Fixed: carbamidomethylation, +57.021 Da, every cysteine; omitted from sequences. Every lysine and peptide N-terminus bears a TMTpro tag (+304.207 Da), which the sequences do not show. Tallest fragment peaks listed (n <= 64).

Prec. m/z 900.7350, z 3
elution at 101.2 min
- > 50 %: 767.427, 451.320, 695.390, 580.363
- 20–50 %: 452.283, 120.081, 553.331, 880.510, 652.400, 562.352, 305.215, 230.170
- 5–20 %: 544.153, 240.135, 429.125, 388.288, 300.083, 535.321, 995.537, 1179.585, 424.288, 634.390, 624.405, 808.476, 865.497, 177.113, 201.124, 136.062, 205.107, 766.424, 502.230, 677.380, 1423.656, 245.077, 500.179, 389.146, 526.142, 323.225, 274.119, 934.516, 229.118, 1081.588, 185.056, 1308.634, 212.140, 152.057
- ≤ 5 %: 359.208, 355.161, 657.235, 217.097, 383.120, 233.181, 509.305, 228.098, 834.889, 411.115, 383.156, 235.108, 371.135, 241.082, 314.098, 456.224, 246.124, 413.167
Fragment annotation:
* 120.081 = F immonium
* 201.124 = internal TV
* 229.118 = internal DL
* 245.077 = internal DE
* 305.215 = whole tag
* 424.288 = a1
* 451.320 = y1
* 452.283 = b1
* 535.321 = b2-18
* 553.331 = b2
* 562.352 = y2-18
* 580.363 = y2
* 624.405 = a3
* 634.390 = b3-18
* 652.400 = b3
* 677.380 = y3-18
* 695.390 = y3
* 767.427 = b4
* 808.476 = y4
* 865.497 = y5
* 880.510 = b5
* 934.516 = y6-98
* 995.537 = b6
* 1081.588 = y7-98
* 1308.634 = b9-98
Proposed sequence: FTVDLDS(+79.97)DEDFS(+79.97)GLDEK, firm
Theoretical neutral mass: 2699.1790 Da
Intensity explained: 71%
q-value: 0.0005
Species: Mus musculus
Observed mass: 2699.183 Da

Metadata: Species of origin: Mus musculus. Conditions of this sample: run type: fraction series; material: leukemia cells from xenograft; health: CRLF2-rearranged Ph-like B-cell acute lymphoblastic leukemia; treatment: ruxolitinib in vivo; extract: TiO2 phosphopeptide enrichment; mixed channels: ruxolitinib 0, 3, 7, 28, 56 days in two xenograft models; fraction: 4. Proteolysis: trypsin. The spectra come from Q Exactive HF, and fragmentation was by HCD.